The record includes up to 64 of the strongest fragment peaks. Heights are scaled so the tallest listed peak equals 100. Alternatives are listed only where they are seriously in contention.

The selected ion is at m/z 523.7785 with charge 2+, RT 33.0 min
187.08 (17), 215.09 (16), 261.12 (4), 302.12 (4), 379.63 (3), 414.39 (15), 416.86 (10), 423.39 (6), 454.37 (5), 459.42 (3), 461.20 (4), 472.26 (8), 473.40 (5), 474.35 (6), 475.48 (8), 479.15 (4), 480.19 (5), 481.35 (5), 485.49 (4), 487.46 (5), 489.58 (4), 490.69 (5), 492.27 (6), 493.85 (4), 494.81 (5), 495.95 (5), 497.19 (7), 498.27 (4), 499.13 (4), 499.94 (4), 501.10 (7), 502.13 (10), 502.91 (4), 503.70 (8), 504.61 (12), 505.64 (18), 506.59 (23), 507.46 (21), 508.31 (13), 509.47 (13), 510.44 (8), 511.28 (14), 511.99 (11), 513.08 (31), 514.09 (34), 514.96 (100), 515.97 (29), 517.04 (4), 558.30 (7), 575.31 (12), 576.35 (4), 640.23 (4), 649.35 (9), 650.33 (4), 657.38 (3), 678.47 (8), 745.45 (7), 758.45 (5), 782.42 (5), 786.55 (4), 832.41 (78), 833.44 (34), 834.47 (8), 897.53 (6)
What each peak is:
261.12: y2 +NK
461.20: y4 +AE
575.31: y5 +N
745.45: y7 +GI
832.41: y8 +S
416.86: y8²⁺
215.09: b2 +TL
302.12: b3 +S
472.26: b5 +GI
657.38: b7 +NA
786.55: b8 +E
454.37: b5-H2O
640.23: b7-NH3
187.08: a2
514.96: precursor-H2O²⁺
576.35: y5 13C
833.44: y8 13C
First choice: TLSGINAENK (prob. 99%)
Modifications: none
Precursor mass error: +2.0 ppm
Intensity explained: 42%
Bond coverage: 6 of 9
Cleavage: one end was not made by the enzyme
Order taken from the database: T1-L2, G4-I5, N9-K10

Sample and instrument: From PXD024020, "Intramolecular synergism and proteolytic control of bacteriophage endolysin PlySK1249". Organisms in this study: Streptococcus agalactiae FSL S3-026 and Streptococcus dysgalactiae subsp. equisimilis SK1249. The digestion used trypsin. Expect fragment mass errors of up to 0.5 m/z.